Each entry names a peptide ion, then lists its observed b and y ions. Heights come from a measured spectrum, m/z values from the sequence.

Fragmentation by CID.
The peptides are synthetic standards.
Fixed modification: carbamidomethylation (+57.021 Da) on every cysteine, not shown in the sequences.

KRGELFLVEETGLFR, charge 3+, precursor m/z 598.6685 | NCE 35
175.119 2 y1
285.203 1 b2
297.174 2 y5++
322.187 16 y2
342.225 3 b3
366.214 7 b6++
422.756 31 b7++
426.217 6 y7++
435.271 11 y3
471.267 5 b4
472.290 100 b8++
475.751 8 y8++
492.293 48 y4
532.293 5 y9++
536.811 36 b9++
584.352 10 b5
593.341 23 y5
651.856 30 b11++
680.367 13 b12++
722.383 52 y6
731.420 16 b6
736.909 17 b13++
755.401 1 y13++
810.443 11 b14++
833.452 18 y14++
844.504 23 b7
851.426 78 y7
943.572 15 b8
950.494 23 y8
1063.578 3 y9
1072.615 2 b9

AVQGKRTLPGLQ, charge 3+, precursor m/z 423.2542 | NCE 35
147.076 18 y1
171.113 2 b2
242.648 1 b5++
260.160 2 y2
299.171 2 b3
414.235 13 y4
476.290 4 b9++
485.296 2 y9++
504.801 13 b10++
549.325 12 y10++
561.343 100 b11++

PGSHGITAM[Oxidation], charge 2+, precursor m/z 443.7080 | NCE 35
155.081 1 b2
166.053 80 y1
218.601 2 b5++
237.090 44 y2
242.114 2 b3
275.143 1 b6++
323.155 1 y6++
325.666 8 b7++
338.138 73 y3
361.185 23 b8++
379.172 27 b4
395.182 2 y8++
436.194 12 b5
451.222 4 y4
508.244 18 y5
549.278 100 b6
645.302 3 y6
650.326 26 b7
721.363 75 b8
732.334 1 y7
789.356 5 y8

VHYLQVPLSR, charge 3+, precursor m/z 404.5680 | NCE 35
237.135 69 b2
262.151 3 y2
286.182 3 y5++
321.174 15 b5++
370.708 100 b6++
375.235 5 y3
472.288 92 y4
571.356 4 y5
641.341 25 b5
740.409 24 b6

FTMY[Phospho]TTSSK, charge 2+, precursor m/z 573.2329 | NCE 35
234.145 1 y2
249.123 20 b2
321.177 3 y3
422.225 4 y4
449.175 36 y7++
523.272 13 y5
623.194 6 b4
766.302 29 y6
825.289 1 b6
897.342 100 y7
998.390 10 y8
999.353 3 b8